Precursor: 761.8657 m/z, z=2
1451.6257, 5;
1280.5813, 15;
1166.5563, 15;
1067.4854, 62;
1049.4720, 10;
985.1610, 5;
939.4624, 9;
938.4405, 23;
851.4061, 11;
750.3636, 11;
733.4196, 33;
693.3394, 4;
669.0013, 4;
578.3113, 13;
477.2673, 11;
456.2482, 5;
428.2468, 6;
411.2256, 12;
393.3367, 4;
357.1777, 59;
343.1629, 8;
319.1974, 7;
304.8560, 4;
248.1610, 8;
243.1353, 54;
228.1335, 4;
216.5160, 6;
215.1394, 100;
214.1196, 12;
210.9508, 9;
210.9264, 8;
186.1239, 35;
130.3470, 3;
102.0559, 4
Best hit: unknown
Observed mass: 1521.717 Da

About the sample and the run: The biological source of the sample is Bacillus subtilis subsp. subtilis str. 168. Experimental condition: strain: 168. Protease: trypsin. Data were collected on Q Exactive.